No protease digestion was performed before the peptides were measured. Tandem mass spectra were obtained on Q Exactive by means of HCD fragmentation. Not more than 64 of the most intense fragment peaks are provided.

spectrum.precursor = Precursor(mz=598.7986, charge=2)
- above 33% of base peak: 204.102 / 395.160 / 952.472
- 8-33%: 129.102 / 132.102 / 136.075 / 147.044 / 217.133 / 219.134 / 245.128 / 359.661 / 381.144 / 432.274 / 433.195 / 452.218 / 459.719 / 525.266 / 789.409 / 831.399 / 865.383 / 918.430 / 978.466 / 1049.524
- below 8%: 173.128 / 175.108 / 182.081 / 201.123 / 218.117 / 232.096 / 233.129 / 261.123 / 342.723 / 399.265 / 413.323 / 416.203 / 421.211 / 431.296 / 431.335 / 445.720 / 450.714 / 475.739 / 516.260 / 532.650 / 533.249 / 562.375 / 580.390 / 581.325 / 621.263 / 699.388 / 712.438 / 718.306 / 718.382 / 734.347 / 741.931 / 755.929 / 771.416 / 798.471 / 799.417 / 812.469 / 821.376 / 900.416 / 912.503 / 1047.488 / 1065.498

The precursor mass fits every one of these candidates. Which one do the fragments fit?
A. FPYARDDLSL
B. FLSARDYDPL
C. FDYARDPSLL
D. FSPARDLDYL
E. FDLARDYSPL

The answer is FPYARDDLSL, option A. The matched b and y ions number 12 for A, 5 for B, 7 for C, 5 for D and 5 for E.

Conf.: almost certain
Marked peaks: 132.102 -> y(1) | 219.134 -> y(2) | 789.409 -> y(7) | 952.472 -> y(8) | 1049.524 -> y(9) | 525.266 -> y(9)++ | 245.128 -> b(2) | 865.383 -> b(7) | 433.195 -> b(7)++ | 978.466 -> b(8) | 1065.498 -> b(9) | 533.249 -> b(9)++ | 201.123 -> y(2)-H2O | 516.260 -> y(9)-H2O++ | 1047.488 -> b(9)-H2O | 217.133 -> a(2) | 136.075 -> imm(Y)